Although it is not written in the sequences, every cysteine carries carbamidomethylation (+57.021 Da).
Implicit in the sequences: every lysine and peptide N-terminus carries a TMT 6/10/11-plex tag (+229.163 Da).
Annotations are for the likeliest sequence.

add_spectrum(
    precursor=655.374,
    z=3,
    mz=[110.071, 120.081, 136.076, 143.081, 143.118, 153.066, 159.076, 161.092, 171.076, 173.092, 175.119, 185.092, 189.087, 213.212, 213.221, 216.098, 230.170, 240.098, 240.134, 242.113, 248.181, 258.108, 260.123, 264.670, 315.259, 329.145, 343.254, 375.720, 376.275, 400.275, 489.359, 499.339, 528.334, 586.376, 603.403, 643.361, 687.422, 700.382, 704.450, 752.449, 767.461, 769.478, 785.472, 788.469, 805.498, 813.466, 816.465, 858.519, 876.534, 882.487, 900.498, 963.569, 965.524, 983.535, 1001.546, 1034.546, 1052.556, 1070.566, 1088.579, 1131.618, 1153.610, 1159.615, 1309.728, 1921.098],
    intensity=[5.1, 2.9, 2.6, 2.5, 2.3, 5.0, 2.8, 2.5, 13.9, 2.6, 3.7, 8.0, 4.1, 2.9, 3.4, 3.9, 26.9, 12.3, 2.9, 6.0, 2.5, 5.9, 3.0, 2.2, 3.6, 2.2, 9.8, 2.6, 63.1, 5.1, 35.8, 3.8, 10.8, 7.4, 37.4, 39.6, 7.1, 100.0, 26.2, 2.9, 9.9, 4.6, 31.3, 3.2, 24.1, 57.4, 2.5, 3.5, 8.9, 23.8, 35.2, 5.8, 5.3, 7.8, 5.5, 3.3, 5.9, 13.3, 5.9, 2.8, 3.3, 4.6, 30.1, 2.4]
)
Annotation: y1 +K (376.275); y2 +L (489.359); y3 +N (603.403); y4 +T (704.450); y5 +T (805.498); y6 +A (876.534); y7 +S (963.569); b1 +I (343.254); b2 +G (400.275); b3 +Q (528.334); b4 +D (643.361); b5 +G (700.382); b6 +I (813.466); b7 +S (900.498); b8 +T (1001.546); b9 +S (1088.579); b10 +A (1159.615); y3-NH3 (586.376); y4-NH3 (687.422); y5-NH3 (788.469); y6-H2O (858.519); b7-H2O (882.487); b8-H2O (983.535); b9-H2O (1070.566); a1 (315.259); a6 (785.472); a10 (1131.618); SA internal (159.076); ST-CO internal (161.092); ST-H2O internal (171.076); AT internal (173.092); ST internal (189.087); TN internal (216.098); TSA-H2O internal (242.113); TSA internal (260.123); tag ion (230.170)
Leading candidate: IGQDGISTSATTNLK, probability 0.99
Modifications: only the fixed ones; Chemical formula: C78[13C]8H148N20[15N]2O29; Calculated monoisotopic mass: 1963.0992 Da; Protein match: Apolipoprotein B-100 (APOB, P04114); Protein positions: 1647-1661; Organism: Homo sapiens; Precursor neutral mass: 1963.100 Da; Residues whose order the peaks leave open: none

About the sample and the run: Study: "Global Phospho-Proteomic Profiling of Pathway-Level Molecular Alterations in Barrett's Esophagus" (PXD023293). organism=Homo sapiens. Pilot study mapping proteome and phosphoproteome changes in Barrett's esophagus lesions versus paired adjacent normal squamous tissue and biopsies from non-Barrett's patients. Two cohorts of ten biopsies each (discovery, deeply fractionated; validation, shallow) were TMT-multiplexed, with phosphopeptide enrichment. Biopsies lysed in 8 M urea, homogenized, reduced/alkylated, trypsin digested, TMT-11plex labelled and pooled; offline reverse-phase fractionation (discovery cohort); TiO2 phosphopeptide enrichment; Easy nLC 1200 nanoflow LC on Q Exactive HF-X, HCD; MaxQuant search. Sample conditions: material: esophageal biopsy; multiplexed: Barrett's esophagus, paired adjacent normal and non-Barrett's control biopsies. Protease: trypsin. MS/MS acquired on Q Exactive HF-X. Fragment peaks have been charge-reduced to 1+ wherever their charge could be determined.